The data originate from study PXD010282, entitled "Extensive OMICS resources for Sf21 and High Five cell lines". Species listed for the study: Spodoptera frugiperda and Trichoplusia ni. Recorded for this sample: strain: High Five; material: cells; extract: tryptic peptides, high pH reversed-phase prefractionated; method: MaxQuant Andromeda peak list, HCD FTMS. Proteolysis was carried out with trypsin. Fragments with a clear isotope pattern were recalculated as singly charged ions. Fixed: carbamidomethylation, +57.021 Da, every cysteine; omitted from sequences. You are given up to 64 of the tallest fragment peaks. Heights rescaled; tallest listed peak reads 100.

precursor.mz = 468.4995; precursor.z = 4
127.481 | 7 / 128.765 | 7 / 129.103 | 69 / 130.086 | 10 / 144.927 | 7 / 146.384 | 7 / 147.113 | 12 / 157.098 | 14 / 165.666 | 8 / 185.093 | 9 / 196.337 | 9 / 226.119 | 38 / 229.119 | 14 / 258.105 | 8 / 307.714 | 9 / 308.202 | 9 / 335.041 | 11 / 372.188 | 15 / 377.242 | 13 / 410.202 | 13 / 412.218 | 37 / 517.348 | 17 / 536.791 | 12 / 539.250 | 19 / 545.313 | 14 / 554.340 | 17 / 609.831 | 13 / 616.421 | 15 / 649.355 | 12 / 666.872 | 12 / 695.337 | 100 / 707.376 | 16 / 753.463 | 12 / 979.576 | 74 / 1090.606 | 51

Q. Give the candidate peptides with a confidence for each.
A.
1. SPPQEPQQPEHVTIRK (0.99)

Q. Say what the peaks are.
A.
ion	m/z
y1	147.11
y4	517.35
y5	616.42
y6	753.46
y6(2+)	377.24
y8	979.58
y11(2+)	666.87
b2	185.09
b4	410.20
b5	539.25
y1-H2O	129.10
y1-NH3	130.09
y9-NH3	1090.61
y9-H2O(2+)	545.31
y10-NH3(2+)	609.83
a2	157.10
PQ internal	226.12

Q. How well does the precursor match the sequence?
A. theoretical_mz=468.4997; error=-0.4 ppm.